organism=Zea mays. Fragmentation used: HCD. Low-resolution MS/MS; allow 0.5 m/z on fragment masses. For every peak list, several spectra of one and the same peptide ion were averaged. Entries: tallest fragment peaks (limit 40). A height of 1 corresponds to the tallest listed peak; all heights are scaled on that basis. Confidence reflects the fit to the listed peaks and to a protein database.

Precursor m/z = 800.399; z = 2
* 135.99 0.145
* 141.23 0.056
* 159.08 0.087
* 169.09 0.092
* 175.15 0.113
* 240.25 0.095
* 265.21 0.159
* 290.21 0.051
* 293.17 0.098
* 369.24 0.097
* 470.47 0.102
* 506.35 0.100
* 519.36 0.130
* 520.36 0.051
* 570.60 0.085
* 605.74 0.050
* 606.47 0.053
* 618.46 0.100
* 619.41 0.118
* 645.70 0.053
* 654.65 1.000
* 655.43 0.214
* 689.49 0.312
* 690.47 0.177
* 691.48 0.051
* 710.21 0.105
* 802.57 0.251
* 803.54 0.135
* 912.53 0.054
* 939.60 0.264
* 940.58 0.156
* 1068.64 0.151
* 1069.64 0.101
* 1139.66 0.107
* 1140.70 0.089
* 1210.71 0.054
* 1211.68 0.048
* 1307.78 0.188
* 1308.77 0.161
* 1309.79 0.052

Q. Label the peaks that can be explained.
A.
mz,ion
159.08,immonium W
175.15,y1
265.21,a2
293.17,b2
470.47,y8^2+
519.36,y4
520.36,y4 M+1
570.60,y10^2+
605.74,y11^2+
618.46,y5
654.65,y12^2+
689.49,y6
690.47,y6 M+1
802.57,y7
803.54,y7 M+1
939.60,y8
940.58,y8 M+1
1068.64,y9
1069.64,y9 M+1
1139.66,y10
1140.70,y10 M+1
1210.71,y11
1307.78,y12
1308.77,y12 M+1

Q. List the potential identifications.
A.
* YEPAAEHLAVSAWR - 99%

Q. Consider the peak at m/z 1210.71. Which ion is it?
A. The peak at m/z 1210.71 is y11: the last 11 residues (AAEHLAVSAWR), charge 1+.